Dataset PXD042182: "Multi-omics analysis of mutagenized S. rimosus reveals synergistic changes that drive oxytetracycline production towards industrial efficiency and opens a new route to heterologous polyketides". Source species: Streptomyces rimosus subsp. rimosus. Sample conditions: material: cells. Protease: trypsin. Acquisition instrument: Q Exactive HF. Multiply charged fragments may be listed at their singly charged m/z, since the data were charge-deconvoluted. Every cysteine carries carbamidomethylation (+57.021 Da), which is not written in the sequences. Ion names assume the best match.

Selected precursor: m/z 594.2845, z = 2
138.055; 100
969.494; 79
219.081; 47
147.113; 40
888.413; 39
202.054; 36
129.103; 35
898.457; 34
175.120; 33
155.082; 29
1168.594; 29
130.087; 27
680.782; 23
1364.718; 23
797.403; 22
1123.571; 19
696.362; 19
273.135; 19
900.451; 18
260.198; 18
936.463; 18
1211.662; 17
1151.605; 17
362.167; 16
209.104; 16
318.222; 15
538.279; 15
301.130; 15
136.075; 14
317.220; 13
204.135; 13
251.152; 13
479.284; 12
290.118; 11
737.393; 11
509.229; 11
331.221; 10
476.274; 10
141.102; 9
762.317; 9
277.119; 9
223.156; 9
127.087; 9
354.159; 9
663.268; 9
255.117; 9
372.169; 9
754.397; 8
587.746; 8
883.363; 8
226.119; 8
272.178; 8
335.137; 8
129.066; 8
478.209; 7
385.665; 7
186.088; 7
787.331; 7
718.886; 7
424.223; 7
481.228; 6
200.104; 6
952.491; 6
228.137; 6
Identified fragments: y(1) +K 147.113; y(2) +L 260.198; y(4) +SE 476.274; y(6) +GY 696.362; y(7) +T 797.403; y(8) +T 898.457; y(9) +A 969.494; b(2) +AM[Oxidation] 219.081; b(3) +A 290.118; y(1)-H2O 129.103; y(1)-NH3 130.087; b(2)-CH4SO 155.082; b(3)-CH4SO 226.119; Y immonium 136.075
Putative peptide: AM[Oxidation]ATTGYSELK, probability 0.99
Molecular formula: C50H82N12O19S
Calculated monoisotopic mass: 1186.5540 Da
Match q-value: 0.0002
Protein's organism: Streptomyces rimosus
Order not shown by the fragments: A1-M2, G6-Y7, S8-E9